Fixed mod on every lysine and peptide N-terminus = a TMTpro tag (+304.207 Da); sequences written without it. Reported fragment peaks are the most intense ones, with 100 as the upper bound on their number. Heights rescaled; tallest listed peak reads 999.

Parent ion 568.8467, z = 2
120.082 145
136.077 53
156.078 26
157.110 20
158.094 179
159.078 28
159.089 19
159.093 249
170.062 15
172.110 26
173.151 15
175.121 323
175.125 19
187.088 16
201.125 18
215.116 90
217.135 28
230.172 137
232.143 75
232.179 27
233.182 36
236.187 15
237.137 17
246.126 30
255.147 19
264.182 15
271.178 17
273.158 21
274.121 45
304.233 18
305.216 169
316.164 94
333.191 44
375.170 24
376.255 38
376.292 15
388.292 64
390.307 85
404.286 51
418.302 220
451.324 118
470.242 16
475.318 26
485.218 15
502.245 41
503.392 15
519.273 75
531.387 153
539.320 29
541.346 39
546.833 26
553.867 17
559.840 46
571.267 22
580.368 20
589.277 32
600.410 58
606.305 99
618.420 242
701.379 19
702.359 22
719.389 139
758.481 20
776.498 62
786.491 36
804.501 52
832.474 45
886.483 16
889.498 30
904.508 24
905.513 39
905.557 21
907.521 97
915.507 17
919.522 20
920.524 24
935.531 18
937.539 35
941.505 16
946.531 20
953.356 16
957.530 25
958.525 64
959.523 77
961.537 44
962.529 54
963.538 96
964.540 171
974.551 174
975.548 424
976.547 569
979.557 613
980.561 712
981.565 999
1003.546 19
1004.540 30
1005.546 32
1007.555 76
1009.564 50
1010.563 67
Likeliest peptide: LISWTGR [99%]
Mods: only the fixed ones
Mass error: +10.0 ppm
Bond coverage: 6 of 6
Species: Mus musculus
Neutral mass: 1135.679 Da
Annotation: y1-H2O 157.11, y1-NH3 158.09, imm W 159.09, y1 175.12, y2-NH3 215.12, y2 232.14, intact tag 305.22, y3-NH3 316.16, y3 333.19, SWT internal 375.17, a1 390.31, b1 418.30, y4-NH3 502.25, a2 503.39, y4 519.27, b2 531.39, parent-H2O^2 559.84, y5-NH3 589.28, b3-H2O 600.41, y5 606.31, b3 618.42, y6-H2O 701.38, y6-NH3 702.36, y6 719.39, b4-H2O 786.49, b4 804.50, b5 905.56

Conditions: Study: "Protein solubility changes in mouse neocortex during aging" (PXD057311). Sample from Mus musculus. Sample conditions: run type: fraction series; material: neocortex; fraction: basic pH fraction 30. Proteolytic enzyme: trypsin. Fragmentation was carried out by HCD, with Orbitrap Exploris 480 as the instrument.